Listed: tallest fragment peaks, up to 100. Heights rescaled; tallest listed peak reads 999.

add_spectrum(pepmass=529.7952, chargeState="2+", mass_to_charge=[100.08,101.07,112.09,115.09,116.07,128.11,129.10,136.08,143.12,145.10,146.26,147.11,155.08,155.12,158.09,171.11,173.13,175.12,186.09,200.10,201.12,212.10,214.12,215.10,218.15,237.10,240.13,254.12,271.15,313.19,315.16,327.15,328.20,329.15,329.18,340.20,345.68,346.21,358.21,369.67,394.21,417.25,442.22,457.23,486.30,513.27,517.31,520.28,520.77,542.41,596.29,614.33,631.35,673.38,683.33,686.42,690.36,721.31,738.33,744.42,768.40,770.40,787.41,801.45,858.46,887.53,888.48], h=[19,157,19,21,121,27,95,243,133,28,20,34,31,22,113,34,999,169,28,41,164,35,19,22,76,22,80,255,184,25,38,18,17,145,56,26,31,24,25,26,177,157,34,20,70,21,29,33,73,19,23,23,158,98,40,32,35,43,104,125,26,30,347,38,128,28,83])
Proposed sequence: TVNAE[+14.0157]IAQAK
Reliability: 90%
Theoretical neutral mass: 1057.5768 Da
Precursor mass error: -0.9 ppm
Bond coverage: 7 of 9
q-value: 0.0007
Protein match: Probable pyridoxal 5'-phosphate synthase subunit pdx-1 (pdx-1, Q9C1K6)
Species: Neurospora crassa
Precursor neutral mass: 1057.576 Da
Fragment assignments: 147.11 = y1+ +K; 218.15 = y2+ +A; 346.21 = y3+ +Q; 417.25 = y4+ +A; 673.38 = y6+ +E[+14.0157]I; 744.42 = y7+ +A; 858.46 = y8+ +N; 201.12 = b2+ +TV; 315.16 = b3+ +N; 129.10 = y1-H2O+; 329.18 = y3-NH3+; 328.20 = y6-H2O++; 173.13 = a2+; 313.19 = int. IAQ; 101.07 = immonium Q

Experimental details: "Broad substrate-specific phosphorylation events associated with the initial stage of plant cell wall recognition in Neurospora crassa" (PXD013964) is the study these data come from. This sample is of Neurospora crassa origin. Sample conditions: strain: FGSC 2489; genotype: wild type; medium: Vogel's salts, pre-grown on 2% sucrose; treatment: glucomannodextrins; dose: 2 mM; time: 2 minute. Proteolytic enzyme: trypsin. MS instrument: Q Exactive.